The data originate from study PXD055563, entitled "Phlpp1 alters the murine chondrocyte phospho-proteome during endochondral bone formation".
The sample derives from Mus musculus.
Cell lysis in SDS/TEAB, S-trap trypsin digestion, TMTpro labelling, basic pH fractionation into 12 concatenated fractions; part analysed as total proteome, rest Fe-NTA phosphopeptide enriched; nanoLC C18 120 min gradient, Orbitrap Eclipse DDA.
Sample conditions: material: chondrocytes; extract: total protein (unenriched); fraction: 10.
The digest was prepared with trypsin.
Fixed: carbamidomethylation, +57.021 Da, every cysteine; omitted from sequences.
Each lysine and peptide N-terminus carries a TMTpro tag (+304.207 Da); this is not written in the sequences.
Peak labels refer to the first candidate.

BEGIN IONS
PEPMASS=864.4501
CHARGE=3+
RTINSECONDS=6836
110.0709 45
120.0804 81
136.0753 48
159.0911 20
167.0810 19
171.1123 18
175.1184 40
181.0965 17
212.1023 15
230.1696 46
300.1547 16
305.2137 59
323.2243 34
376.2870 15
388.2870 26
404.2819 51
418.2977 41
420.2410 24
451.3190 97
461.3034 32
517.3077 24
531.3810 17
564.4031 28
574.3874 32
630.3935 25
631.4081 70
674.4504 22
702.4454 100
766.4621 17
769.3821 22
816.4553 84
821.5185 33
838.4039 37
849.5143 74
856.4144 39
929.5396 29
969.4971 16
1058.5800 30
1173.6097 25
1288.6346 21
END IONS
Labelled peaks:
m/z 451.3190: y1 +K
m/z 564.4031: y2 +L
m/z 766.4621: y4 +SD
m/z 420.2410: b1 +D
m/z 769.3821: b3 +WY
m/z 856.4144: b4 +S
m/z 969.4971: b5 +I
m/z 838.4039: b4-H2O
m/z 136.0753: imm. Y
m/z 159.0911: imm. W
m/z 305.2137: cleaved tag
Rank 1: DWYSILGADPSANMSDLK - 90%
Elemental formula: C103[13C]14H181N23[15N]4O36S | Error: +1.9 ppm | Intensity explained: 27% | Bonds covered: 7 of 17 | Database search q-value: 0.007 | Protein: DnaJ homolog subfamily C member 24 (Dnajc24, Q91ZF0) | Residues: 10-27 | Organism: Mus musculus | Neutral mass: 2590.328 Da | Residues whose order the peaks leave open: W2-Y3, L6-M14, S15-D16